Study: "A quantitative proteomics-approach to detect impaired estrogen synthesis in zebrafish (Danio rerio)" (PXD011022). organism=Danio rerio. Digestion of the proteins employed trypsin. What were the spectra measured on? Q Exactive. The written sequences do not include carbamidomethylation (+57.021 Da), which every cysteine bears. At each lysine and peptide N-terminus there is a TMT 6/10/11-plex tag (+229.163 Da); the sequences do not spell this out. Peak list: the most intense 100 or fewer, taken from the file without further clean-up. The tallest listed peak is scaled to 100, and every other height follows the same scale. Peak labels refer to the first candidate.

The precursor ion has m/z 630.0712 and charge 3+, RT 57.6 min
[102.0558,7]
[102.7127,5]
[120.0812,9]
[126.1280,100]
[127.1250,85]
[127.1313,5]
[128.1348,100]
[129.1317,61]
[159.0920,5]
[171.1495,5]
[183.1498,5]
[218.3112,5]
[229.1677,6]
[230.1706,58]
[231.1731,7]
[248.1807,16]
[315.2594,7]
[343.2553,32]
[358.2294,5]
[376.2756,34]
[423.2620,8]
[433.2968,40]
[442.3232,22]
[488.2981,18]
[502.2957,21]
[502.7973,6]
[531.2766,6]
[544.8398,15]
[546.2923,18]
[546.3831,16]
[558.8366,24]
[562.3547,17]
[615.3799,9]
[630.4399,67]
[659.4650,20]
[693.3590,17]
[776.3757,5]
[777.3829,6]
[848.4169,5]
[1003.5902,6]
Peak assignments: imm(E) 102.0558 | tag reporter 126.1280 | tag reporter 127.1250 | tag reporter 127.1313 | tag reporter 128.1348 | tag reporter 129.1317 | whole tag 230.1706 | whole tag 13C 231.1731 | y1 376.2756 | b3++ 423.2620 | y2 433.2968 | b5++ 502.2957 | b5++ 13C 502.7973 | y3 546.3831 | b6++ 558.8366 | b7++ 615.3799 | y4 659.4650 | b5 1003.5902
Peptide: KEEASLIILGK - 0.99
Mods: only the fixed ones | Calculated mass: 1887.2013 Da | Matched intensity: 67% | Bonds covered: 7 of 10 | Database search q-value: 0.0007 | Source protein: Electron transfer flavoprotein subunit beta (etfb, Q7ZV76) | Protein positions: 113-123 | Taxon: Danio rerio | Neutral mass: 1887.192 Da | Order taken from the database: K1-E3, A4-S5